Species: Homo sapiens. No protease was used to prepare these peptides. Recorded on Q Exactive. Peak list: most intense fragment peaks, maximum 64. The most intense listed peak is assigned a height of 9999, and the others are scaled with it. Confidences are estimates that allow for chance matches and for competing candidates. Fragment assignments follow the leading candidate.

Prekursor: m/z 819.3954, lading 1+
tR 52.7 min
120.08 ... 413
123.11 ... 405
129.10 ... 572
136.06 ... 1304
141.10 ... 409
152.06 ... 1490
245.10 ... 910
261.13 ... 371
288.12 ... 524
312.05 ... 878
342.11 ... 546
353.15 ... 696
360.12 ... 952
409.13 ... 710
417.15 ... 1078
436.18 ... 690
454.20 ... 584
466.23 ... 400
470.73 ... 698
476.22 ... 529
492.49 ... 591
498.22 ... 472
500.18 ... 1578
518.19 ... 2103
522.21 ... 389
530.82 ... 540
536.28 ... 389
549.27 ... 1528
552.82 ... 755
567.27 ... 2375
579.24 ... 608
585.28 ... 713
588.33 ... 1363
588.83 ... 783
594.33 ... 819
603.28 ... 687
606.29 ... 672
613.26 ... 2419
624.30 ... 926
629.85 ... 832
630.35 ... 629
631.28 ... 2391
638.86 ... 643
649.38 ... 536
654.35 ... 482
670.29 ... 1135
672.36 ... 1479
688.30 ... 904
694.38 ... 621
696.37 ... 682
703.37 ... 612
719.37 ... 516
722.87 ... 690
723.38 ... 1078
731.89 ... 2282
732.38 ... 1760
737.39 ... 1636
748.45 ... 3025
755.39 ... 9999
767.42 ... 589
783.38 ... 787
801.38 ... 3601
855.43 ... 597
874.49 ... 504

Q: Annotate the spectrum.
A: y7 at 672.36; b2 +M[Oxidation]P at 245.10; b3 +D at 360.12; b4 +G at 417.15; b5 +T at 518.19; b6 +L at 631.28; b7 +G at 688.30; y7-H2O at 654.35; b4-CH4SO at 353.15; b5-CH4SO at 454.20; b5-H2O at 500.18; b6-H2O at 613.26; b7-CH4SO at 624.30; b7-H2O at 670.29; precursor-CH4SO at 755.39; precursor-H2O at 801.38

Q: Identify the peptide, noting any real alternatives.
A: M[Oxidation]PDGTLGL, 99%

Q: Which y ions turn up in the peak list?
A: y7.

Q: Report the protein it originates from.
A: Non-POU domain-containing octamer-binding protein (NONO, Q15233), residues 420 to 427.

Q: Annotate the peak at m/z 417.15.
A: That's b4 at m/z 417.15, in other words the first 4 residues (MPDG), charge 1+.

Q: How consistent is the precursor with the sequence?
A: Calculated m/z: 819.3917; error: +4.5 ppm.